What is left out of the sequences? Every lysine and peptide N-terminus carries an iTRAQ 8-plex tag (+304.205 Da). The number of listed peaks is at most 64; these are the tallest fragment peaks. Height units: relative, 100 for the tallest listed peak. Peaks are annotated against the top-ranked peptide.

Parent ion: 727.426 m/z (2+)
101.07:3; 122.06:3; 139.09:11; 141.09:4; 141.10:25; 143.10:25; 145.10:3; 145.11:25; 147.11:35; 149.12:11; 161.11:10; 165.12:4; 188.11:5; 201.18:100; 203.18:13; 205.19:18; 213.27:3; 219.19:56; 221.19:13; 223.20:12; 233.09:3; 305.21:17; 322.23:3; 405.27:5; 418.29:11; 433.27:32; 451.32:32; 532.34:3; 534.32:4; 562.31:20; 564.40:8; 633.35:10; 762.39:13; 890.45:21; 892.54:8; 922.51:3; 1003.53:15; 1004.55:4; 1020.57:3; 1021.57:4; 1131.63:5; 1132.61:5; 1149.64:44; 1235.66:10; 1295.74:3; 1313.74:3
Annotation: 451.32 y1 | 564.40 y2 | 892.54 y5 | 1021.57 y6 | 433.27 b1 | 562.31 b2 | 633.35 b3 | 762.39 b4 | 890.45 b5 | 1003.53 b6 | 1004.55 y6-NH3 | 405.27 a1 | 534.32 a2 | 101.07 immonium Q | 305.21 intact tag
Candidates:
1. QEAEQLK (prob. 99%)
PTMs: only the fixed ones | Calculated monoisotopic mass: 1452.8398 Da | Matched intensity: 29% | Measured neutral mass: 1452.837 Da

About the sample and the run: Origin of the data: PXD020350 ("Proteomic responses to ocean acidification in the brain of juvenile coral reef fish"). In terms of species, the sample is from Acanthochromis polyacanthus. The study examines how elevated CO2 (short-term, long-term developmental and inter-generational exposure) affects the brain proteome of 5-week-old juvenile spiny damselfish whose parents were either behaviourally sensitive or tolerant to elevated CO2. Pools of three brains per treatment and parental phenotype were labelled with iTRAQ 8-plex, giving two experiments (two family lines) each mixing four CO2 treatments for two parental phenotypes. The protease here was trypsin. MS/MS acquired on Q Exactive HF.